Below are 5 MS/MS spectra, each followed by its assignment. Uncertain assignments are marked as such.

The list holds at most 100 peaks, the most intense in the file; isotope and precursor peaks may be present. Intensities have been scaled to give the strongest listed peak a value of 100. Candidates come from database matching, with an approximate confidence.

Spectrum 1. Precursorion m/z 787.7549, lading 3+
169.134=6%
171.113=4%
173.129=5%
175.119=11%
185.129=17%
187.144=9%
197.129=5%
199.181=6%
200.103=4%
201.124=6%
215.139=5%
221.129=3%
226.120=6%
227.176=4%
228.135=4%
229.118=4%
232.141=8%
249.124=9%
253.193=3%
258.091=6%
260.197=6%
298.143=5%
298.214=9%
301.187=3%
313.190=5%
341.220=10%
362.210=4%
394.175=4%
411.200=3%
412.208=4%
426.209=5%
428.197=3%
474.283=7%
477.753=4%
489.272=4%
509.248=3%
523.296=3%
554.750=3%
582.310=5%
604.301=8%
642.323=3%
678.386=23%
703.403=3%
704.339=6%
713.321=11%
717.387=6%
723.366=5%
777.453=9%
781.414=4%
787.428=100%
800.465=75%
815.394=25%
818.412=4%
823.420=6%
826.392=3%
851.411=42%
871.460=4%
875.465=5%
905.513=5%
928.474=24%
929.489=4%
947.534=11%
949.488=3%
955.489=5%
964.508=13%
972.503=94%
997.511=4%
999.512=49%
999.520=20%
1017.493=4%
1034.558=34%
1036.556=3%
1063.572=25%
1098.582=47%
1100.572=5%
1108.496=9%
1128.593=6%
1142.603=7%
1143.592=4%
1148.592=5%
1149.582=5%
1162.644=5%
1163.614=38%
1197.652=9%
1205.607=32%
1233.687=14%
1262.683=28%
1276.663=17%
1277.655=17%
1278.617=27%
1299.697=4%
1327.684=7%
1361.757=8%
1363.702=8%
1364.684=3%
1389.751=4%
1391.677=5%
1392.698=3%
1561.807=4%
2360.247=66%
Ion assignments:
- y1, 175.119
- y2, 232.141
- y10 2+, 582.310
- y6, 703.403
- precursor-H2O 3+, 781.414
- precursor 3+, 787.428
- y7, 800.465
- b7, 815.394
- b8, 928.474
- y17-NH3 2+, 929.489
- y8, 947.534
- b9, 999.512
- y9, 1034.558
- b10, 1098.582
- y10, 1163.614
- b11, 1197.652
- y11, 1262.683
- y12, 1361.757
- precursor, 2360.247
Assignment: VRDDLSELAVVESFPTKIEGR isolated at M+1
Confidence: near certain, 99%
Competing matches: none

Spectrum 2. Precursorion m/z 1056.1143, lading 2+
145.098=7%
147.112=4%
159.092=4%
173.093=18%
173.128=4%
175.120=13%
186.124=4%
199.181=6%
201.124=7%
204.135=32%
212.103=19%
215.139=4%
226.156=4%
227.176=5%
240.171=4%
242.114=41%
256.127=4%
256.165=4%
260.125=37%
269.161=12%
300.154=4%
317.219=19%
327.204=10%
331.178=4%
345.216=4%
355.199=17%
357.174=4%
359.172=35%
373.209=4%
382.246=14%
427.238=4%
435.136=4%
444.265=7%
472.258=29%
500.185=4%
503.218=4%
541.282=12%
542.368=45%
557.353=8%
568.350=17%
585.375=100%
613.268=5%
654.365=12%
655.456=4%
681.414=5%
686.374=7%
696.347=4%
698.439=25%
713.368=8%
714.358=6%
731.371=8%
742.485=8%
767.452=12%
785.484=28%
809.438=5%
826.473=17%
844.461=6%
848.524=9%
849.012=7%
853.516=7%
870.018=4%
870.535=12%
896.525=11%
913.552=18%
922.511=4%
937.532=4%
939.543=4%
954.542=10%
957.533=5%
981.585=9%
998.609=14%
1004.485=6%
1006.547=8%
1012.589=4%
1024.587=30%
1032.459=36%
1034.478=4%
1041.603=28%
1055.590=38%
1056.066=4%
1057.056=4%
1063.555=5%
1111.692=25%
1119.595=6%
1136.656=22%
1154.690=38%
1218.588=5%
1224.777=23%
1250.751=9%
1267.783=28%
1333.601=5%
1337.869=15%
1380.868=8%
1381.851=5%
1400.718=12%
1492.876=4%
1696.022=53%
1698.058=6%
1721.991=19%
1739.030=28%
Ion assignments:
- a2, 145.098
- y1, 147.112
- b2, 173.093
- int. SL-CO, 173.128
- y2-H2O, 186.124
- int. LL-CO, 199.181
- int. SL, 201.124
- y2, 204.135
- int. PN, 212.103
- int. LL, 227.176
- b3-H2O, 242.114
- b3, 260.125
- int. PK[Carbamyl], 269.161
- y3, 317.219
- a4, 345.216
- b4-H2O, 355.199
- int. PNF, 359.172
- b4, 373.209
- int. LPK[Carbamyl], 382.246
- int. LPNF, 472.258
- y5-NH3, 568.350
- y5, 585.375
- b7-H2O, 713.368
- b7-NH3, 714.358
- b7, 731.371
- y7, 785.484
- b8, 844.461
- y15 2+, 870.018
- y8-NH3, 896.525
- y8, 913.552
- b9-H2O, 939.543
- b17 2+, 954.542
- b9, 957.533
- y9-NH3, 1024.587
- y9, 1041.603
- y10, 1154.690
- y11-NH3, 1250.751
- y11, 1267.783
- y12, 1380.868
- y15-NH3, 1721.991
- y15, 1739.030
Assignment: TASLPNFLLLQQSLPK[Carbamyl]IGK
Confidence: likely, 75%
Competing matches: none

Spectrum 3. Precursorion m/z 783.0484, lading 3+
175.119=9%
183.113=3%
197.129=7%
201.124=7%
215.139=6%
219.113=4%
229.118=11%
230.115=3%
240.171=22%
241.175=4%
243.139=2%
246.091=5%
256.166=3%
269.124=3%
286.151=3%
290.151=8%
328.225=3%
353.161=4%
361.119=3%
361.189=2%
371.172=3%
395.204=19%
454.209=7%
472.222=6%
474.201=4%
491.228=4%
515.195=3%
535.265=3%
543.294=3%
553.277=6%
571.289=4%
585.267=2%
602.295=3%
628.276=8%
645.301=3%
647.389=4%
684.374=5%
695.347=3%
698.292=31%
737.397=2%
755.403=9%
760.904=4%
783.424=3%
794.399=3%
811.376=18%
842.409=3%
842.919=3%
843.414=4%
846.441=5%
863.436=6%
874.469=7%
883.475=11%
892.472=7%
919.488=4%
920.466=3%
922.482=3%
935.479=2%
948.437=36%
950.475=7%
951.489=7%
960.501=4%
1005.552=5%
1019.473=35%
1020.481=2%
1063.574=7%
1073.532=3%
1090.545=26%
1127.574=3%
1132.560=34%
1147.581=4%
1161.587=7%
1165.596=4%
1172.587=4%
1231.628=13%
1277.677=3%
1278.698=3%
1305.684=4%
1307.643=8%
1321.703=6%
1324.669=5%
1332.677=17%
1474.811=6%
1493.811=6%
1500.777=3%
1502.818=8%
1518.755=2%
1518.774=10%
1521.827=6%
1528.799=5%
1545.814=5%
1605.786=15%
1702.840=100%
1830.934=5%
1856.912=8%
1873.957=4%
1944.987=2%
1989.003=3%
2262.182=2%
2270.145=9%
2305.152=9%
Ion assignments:
- y1, 175.119
- a2, 201.124
- b2, 229.118
- int. MN, 246.091
- int. NK[Carbamyl], 286.151
- int. PSW-H2O, 353.161
- int. DMN, 361.119
- int. PSW, 371.172
- y3, 395.204
- int. PSWT, 472.222
- b4, 474.201
- int. PSWTV, 571.289
- b5-NH3, 628.276
- b5, 645.301
- int. PSWTVL, 684.374
- y6, 698.292
- y14-H2O 2+, 794.399
- y7, 811.376
- y15-NH3 2+, 843.414
- y8, 948.437
- y9, 1019.473
- y9 iso1, 1020.481
- y10, 1132.560
- y11, 1231.628
- y12, 1332.677
- y13, 1518.755
- y14, 1605.786
- y15, 1702.840
- y16-NH3, 1856.912
- y16, 1873.957
Assignment: LDMNK[Carbamyl]PSWTVLAHIGMDGYR
Confidence: very likely, 90%
Competing matches: none

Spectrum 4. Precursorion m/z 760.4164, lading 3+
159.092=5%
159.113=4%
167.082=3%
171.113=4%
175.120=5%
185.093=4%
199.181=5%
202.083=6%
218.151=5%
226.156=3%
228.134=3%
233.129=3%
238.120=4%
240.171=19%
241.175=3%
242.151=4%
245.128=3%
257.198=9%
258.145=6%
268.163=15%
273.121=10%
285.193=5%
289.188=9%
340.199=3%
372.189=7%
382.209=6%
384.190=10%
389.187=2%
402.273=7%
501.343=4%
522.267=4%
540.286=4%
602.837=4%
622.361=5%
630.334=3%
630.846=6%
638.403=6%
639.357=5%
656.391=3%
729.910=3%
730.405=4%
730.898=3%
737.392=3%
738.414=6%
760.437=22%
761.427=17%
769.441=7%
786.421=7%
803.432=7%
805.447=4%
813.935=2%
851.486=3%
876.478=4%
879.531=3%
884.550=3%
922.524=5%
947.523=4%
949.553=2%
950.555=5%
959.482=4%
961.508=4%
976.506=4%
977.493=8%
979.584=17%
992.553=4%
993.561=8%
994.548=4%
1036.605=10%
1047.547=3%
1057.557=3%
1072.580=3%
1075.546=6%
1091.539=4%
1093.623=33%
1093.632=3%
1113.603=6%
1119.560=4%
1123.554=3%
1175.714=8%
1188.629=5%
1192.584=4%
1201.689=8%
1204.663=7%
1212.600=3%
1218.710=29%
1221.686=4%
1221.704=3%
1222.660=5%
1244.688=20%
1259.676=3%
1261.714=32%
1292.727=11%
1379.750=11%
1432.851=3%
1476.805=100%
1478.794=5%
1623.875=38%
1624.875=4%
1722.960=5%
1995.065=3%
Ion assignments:
- int. PS-H2O, 167.082
- int. AV, 171.113
- int. PS, 185.093
- int. NS, 202.083
- y2, 218.151
- int. LN, 228.134
- int. FP, 245.128
- a2, 257.198
- int. SAV, 258.145
- b2-NH3, 268.163
- int. NSA, 273.121
- b2, 285.193
- y3, 289.188
- int. NSAV, 372.189
- b3-NH3, 382.209
- int. PSAQ, 384.190
- y4, 402.273
- y5, 501.343
- b5-NH3, 540.286
- y12-NH3 2+, 602.837
- y6, 638.403
- b6-NH3, 639.357
- y15-H2O 2+, 729.910
- y15-NH3 2+, 730.405
- y7, 769.441
- b7-NH3, 786.421
- y9, 979.584
- y10, 1036.605
- y11, 1093.623
- y12-NH3, 1204.663
- y12, 1221.686
- y13, 1292.727
- y14, 1379.750
- y15, 1476.805
- y16, 1623.875
- y16 iso1, 1624.875
- y17, 1722.960
- y20, 1995.065
Assignment: K[Carbamyl]LNSAVFPSAQGGPLMHVIAAK
Confidence: likely, 75%
Competing matches: [Carbamyl]-KLNSAVFPSAQGGPLMHVIAAK - long shot, 10%
Same sequence; the site is what is uncertain.

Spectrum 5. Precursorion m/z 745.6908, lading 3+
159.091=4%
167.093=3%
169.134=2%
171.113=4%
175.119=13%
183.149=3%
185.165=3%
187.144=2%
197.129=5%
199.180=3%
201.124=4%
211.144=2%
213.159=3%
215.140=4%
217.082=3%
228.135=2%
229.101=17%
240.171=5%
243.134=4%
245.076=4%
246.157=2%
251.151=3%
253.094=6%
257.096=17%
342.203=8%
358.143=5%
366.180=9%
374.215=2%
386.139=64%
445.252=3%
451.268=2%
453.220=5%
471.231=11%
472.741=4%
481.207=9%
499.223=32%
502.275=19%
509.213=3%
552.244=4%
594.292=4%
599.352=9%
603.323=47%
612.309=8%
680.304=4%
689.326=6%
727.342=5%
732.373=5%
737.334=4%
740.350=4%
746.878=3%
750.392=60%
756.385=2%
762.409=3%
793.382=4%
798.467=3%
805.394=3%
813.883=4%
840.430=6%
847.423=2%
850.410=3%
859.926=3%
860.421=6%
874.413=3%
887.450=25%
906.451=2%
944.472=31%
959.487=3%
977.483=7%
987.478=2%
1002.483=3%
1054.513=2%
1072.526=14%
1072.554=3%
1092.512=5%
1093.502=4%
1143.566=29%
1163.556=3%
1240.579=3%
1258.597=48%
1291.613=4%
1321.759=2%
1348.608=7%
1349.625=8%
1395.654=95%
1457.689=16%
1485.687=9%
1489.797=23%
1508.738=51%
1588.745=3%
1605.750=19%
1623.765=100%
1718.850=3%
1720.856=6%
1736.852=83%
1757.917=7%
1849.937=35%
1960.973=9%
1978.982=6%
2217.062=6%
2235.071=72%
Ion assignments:
- y1, 175.119
- int. LE-CO, 215.140
- a2, 229.101
- int. LE, 243.134
- y2, 246.157
- int. LH, 251.151
- int. HD, 253.094
- b2, 257.096
- int. LLD, 342.203
- a3, 358.143
- int. DLH, 366.180
- y3, 374.215
- b3, 386.139
- y4, 445.252
- a4, 471.231
- y9 2+, 472.741
- int. DLHD, 481.207
- b4, 499.223
- y5, 502.275
- b5-H2O, 594.292
- y6, 603.323
- b5, 612.309
- y13-H2O 2+, 689.326
- b6, 727.342
- y7, 750.392
- y16-H2O 2+, 859.926
- y16-NH3 2+, 860.421
- y8, 887.450
- y9, 944.472
- b8, 977.483
- y10-H2O, 1054.513
- y10, 1072.526
- b9, 1092.512
- y11, 1143.566
- y12-H2O, 1240.579
- y12, 1258.597
- b11, 1291.613
- y13, 1395.654
- a13, 1457.689
- b13, 1485.687
- y14, 1508.738
- y15-H2O, 1605.750
- y15, 1623.765
- y16-H2O, 1718.850
- y16, 1736.852
- y17, 1849.937
- y18-H2O, 1960.973
- y18, 1978.982
- precursor, 2235.071
Assignment: C[Pyro-carbamidomethyl]LELLDLHDAQGHFTGAQAR
Confidence: likely, 75%
Competing matches: none

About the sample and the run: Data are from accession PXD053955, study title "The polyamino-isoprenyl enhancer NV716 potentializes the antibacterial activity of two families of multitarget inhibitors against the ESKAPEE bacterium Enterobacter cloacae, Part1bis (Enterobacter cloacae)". The sample is from Enterobacter cloacae. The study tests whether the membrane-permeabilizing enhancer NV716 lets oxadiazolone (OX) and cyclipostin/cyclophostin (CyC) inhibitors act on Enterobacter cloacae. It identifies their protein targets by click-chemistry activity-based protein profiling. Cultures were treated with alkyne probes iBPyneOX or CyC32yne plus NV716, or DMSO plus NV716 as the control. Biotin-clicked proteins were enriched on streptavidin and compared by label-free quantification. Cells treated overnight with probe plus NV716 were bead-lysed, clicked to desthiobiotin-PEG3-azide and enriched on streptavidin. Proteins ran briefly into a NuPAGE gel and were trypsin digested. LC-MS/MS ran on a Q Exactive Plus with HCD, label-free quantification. The digestion used trypsin. These spectra were measured on Q Exactive Plus. Fragments with a clear isotope pattern were recalculated as singly charged ions.